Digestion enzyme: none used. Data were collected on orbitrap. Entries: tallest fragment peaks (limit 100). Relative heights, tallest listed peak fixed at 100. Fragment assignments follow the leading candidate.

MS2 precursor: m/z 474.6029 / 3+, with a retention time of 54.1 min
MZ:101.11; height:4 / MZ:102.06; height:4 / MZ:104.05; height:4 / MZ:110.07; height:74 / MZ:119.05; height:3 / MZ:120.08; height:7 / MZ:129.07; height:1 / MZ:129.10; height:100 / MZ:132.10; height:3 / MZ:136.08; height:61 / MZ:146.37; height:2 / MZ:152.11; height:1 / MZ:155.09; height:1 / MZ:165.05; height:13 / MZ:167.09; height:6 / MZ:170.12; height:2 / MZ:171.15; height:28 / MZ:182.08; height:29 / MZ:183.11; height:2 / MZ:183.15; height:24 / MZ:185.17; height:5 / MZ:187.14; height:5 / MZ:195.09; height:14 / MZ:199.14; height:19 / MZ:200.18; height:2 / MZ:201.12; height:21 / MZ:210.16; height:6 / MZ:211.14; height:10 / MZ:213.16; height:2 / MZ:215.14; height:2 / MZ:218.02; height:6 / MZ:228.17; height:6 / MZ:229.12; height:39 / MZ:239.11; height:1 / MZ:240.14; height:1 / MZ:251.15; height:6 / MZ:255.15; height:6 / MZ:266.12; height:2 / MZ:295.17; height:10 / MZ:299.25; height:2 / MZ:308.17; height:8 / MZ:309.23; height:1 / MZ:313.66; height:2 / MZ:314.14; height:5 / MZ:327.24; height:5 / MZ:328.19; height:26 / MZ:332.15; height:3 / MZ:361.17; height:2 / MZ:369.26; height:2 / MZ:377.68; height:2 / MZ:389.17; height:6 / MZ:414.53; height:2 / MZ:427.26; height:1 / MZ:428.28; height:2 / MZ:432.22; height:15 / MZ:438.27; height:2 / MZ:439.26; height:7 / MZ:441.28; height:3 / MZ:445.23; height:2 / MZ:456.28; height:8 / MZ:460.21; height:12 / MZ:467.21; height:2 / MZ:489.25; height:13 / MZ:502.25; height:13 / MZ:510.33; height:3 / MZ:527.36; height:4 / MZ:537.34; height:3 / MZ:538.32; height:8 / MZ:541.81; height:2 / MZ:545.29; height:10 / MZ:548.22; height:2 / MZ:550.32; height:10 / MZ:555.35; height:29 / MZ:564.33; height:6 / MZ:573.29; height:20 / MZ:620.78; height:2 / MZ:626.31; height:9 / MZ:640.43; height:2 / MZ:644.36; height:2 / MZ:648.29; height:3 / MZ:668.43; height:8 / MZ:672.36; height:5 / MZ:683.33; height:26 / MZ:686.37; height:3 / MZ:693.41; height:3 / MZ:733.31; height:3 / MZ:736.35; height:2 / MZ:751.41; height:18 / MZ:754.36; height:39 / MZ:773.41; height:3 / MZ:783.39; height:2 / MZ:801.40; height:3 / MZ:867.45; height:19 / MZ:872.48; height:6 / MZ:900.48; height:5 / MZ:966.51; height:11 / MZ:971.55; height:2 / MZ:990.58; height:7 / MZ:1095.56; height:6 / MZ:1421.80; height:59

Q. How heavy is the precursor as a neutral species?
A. 1420.787 Da, calculated as (m/z − 1.00728) × 3.

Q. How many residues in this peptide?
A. The peptide has 13 residues.

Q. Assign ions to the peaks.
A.
* 182.08 = y1
* 295.17 = y2
* 432.22 = y3
* 489.25 = y4
* 626.31 = y5
* 313.66 = y5^2+
* 683.33 = y6
* 754.36 = y7
* 377.68 = y7^2+
* 867.45 = y8
* 966.51 = y9
* 1095.56 = y10
* 228.17 = b2
* 327.24 = b3
* 456.28 = b4
* 555.35 = b5
* 668.43 = b6
* 990.58 = b10
* 564.33 = b11^2+
* 210.16 = b2-H2O
* 211.14 = b2-NH3
* 309.23 = b3-H2O
* 438.27 = b4-H2O
* 439.26 = b4-NH3
* 537.34 = b5-H2O
* 538.32 = b5-NH3
* 101.11 = a1
* 200.18 = a2
* 299.25 = a3
* 527.36 = a5
* 1421.80 = precursor
* 129.07 = internal AG
* 167.09 = internal GH-CO
* 171.15 = internal VV-CO
* 185.17 = internal VL-CO
* 195.09 = internal GH
* 199.14 = internal VV
* 201.12 = internal VE-CO
* 213.16 = internal VL
* 229.12 = internal VE
* 251.15 = internal HL
* 266.12 = internal AGH
* 308.17 = internal GHL
* 328.19 = internal VVE
* 332.15 = internal HGH
* 389.17 = internal GHGH
* 427.26 = internal VVEV
* 441.28 = internal VEVL
* 445.23 = internal HGHL
* 102.06 = E immonium
* 110.07 = H immonium
* 136.08 = Y immonium

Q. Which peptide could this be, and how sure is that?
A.
#1 KVVEVLAGHGHLY (99%)